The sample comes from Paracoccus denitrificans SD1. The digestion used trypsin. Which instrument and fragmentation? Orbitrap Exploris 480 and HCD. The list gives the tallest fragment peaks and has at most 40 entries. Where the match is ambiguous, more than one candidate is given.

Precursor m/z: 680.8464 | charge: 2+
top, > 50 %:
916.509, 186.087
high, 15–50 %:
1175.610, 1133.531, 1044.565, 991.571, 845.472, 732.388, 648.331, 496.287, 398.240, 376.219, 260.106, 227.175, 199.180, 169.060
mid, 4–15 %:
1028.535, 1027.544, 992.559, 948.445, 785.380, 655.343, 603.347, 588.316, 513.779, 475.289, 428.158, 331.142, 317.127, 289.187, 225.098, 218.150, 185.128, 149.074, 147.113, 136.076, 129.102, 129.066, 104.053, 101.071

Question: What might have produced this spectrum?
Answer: GQMQAIEQVSAAK (prob. 99%)

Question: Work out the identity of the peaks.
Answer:
m/z 101.071: immonium Q
m/z 104.053: immonium M
m/z 129.102: y1-H2O
m/z 147.113: y1
m/z 169.060: b2-NH3
m/z 185.128: int(AI)
m/z 186.087: b2
m/z 218.150: y2
m/z 260.106: int(QM)
m/z 289.187: y3
m/z 317.127: b3
m/z 331.142: int(MQA)
m/z 376.219: y4
m/z 428.158: b4-NH3
m/z 475.289: y5
m/z 513.779: y10-H2O^2+
m/z 603.347: y6
m/z 732.388: y7
m/z 845.472: y8
m/z 916.509: y9
m/z 1027.544: y10-NH3
m/z 1044.565: y10
m/z 1175.610: y11

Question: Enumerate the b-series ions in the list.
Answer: b2 and b3.

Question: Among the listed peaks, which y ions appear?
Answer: y1, y2, y3, y4, y5, y6, y7, y8, y9, y10 and y11.